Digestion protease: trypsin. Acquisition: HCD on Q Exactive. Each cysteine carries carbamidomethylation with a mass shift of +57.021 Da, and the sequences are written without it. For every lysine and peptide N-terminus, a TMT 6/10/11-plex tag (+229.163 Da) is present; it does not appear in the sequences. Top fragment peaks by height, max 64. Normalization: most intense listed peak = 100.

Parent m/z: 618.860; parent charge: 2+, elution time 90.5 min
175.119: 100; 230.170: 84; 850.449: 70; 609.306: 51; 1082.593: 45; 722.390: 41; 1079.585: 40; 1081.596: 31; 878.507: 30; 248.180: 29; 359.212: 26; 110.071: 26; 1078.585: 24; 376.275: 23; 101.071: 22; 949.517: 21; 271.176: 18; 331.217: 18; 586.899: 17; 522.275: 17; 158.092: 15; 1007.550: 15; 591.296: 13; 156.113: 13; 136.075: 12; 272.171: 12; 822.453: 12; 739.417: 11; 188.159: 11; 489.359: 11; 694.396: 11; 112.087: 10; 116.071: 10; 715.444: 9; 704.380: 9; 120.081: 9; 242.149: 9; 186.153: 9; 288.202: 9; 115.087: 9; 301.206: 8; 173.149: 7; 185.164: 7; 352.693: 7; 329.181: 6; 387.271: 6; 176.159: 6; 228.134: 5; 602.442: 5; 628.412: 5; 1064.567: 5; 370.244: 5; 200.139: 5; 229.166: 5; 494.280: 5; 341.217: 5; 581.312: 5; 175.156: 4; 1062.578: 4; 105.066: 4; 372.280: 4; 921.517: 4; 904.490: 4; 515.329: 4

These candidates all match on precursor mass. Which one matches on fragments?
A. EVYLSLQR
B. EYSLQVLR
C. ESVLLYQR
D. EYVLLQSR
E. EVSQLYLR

The answer is B, EYSLQVLR. Matched ions (b and y): 3 for A, 13 for B, 3 for C, 5 for D and 5 for E.

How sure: 99%
Fragment ions: imm. Q at 101.071; imm. R-NH3 at 112.087; imm. Y at 136.075; y1-NH3 at 158.092; y1 at 175.119; QV-CO internal at 200.139; QV internal at 228.134; tag ion at 230.170; LQ internal at 242.149; y2-NH3 at 271.176; y2 at 288.202; SLQ internal at 329.181; a1 at 331.217; LQV internal at 341.217; b1 at 359.212; y3-NH3 at 370.244; y3 at 387.271; a2 at 494.280; y4 at 515.329; b2 at 522.275; a3 at 581.312; b3-H2O at 591.296; b3 at 609.306; y5 at 628.412; a4 at 694.396; b4-H2O at 704.380; y6 at 715.444; b4 at 722.390; a5 at 822.453; b5 at 850.449; y7 at 878.507; a6 at 921.517; b6 at 949.517